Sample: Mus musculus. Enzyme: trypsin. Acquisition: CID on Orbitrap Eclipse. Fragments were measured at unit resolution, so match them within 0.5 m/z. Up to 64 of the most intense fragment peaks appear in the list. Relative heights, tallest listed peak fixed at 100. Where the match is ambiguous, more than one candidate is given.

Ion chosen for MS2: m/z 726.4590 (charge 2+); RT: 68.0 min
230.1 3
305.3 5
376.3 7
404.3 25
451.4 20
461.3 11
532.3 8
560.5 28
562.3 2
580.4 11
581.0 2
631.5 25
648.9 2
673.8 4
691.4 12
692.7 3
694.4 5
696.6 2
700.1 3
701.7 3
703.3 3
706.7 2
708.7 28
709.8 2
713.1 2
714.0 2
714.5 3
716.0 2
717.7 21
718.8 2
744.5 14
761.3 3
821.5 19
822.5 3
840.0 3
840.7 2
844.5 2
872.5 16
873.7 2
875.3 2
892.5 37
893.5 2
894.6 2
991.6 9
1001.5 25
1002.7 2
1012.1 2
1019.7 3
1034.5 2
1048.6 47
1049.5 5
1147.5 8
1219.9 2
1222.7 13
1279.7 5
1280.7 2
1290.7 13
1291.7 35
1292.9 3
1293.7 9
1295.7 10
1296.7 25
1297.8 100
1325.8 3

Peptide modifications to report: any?
Yes. On the peptide: a TMTpro tag on the N-terminus and a TMTpro tag on K8.

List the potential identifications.
[TMTpro]-VGVALQEK[TMTpro], probability 99%

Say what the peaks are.
451.4 = y1; 580.4 = y2; 821.5 = y4; 892.5 = y5; 991.6 = y6; 1048.6 = y7; 404.3 = b1; 461.3 = b2; 560.5 = b3; 631.5 = b4; 744.5 = b5; 872.5 = b6; 1001.5 = b7; 562.3 = y2-H2O; 691.4 = y3-NH3; 376.3 = a1; 532.3 = a3; 844.5 = a6; 717.7 = precursor-H2O²⁺; 822.5 = y4+i; 873.7 = b6+i; 893.5 = y5+i; 1002.7 = b7+i; 1049.5 = y7+i

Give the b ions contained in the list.
b1, b2, b3, b4, b5, b6 and b7.

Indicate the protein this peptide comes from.
Aldo-keto reductase family 1 member B1 (Akr1b1, P45376), residues 55 to 62.